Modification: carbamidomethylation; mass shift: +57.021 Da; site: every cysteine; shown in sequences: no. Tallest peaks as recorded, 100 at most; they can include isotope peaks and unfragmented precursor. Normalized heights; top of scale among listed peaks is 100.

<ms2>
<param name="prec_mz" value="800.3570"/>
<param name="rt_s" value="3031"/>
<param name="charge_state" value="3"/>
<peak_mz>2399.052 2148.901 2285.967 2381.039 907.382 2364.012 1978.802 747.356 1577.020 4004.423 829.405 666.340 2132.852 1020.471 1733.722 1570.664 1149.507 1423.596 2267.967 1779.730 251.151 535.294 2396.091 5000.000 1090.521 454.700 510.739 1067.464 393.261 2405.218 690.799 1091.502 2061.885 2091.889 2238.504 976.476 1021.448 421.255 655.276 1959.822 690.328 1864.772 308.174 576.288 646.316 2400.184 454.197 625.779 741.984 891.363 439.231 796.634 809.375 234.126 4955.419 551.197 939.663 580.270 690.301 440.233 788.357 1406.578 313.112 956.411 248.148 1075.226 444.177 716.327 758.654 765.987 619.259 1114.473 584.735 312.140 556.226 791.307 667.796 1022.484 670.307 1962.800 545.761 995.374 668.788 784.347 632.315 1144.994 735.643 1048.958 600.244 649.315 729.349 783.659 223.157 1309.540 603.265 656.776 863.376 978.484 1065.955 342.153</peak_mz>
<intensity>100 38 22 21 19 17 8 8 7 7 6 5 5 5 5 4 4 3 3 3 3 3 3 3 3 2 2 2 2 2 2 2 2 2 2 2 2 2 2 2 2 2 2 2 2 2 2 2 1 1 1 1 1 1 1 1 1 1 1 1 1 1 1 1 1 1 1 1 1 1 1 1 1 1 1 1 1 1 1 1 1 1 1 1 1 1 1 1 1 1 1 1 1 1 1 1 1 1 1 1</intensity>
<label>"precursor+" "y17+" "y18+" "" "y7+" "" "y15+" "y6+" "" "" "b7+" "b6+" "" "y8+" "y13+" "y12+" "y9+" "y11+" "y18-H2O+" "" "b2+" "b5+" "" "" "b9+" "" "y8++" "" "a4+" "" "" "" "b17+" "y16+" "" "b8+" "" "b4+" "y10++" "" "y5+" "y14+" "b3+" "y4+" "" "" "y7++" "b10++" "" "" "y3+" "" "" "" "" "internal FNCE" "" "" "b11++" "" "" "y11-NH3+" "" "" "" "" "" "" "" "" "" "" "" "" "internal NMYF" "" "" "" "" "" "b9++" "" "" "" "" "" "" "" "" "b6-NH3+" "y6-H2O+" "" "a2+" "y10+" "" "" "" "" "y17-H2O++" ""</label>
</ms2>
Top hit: LHGLNMYFNCEICGNHTYR
Estimated probability: 99%
Modified residues: only the fixed ones
Elemental formula: C103H151N31O30S3
Precursor mass error: +3.6 ppm
Intensity explained: 69%
Cleavages seen: 17 of 18
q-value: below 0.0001

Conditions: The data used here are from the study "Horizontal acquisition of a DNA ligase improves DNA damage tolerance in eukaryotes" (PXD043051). This sample is of Adineta vaga origin. Experimental condition: material: whole animal soluble protein extract. Digested with trypsin. The spectra were recorded on timsTOF Pro.